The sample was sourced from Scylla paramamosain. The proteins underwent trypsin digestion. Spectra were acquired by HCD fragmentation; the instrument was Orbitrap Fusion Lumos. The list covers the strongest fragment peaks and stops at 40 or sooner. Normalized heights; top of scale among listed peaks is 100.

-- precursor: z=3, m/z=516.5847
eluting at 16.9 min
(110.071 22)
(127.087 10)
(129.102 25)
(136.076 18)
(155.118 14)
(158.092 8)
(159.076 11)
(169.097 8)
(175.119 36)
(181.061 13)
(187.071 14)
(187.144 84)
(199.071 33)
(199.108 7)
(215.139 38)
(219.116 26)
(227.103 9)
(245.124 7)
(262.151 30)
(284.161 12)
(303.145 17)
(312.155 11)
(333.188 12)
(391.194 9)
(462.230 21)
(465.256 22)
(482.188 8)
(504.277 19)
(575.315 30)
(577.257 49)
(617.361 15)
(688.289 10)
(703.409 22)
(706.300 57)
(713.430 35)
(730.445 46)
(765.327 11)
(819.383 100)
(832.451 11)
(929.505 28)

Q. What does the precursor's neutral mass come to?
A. Taking the proton mass 1.00728 off the m/z and then multiplying by 3 gives 1546.732 Da.

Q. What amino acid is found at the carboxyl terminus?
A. Arginine, i.e. R.

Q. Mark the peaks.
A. 158.092 -> y1-NH3 | 175.119 -> y1 | 219.116 -> a2 | 245.124 -> y2-NH3 | 262.151 -> y2 | 333.188 -> y3 | 462.230 -> y4 | 465.256 -> y8 2+ | 575.315 -> y5 | 703.409 -> y6 | 832.451 -> y7 | 929.505 -> y8

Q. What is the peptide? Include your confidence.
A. M[Oxidation]VDAADPEKIEASR (confidence 0.99)

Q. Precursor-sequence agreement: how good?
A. Since the calculated m/z is 516.5839, the error works out to +1.6 ppm.

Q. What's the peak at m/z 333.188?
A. m/z 333.188, ion y3, the last 3 residues (ASR), charge 1+.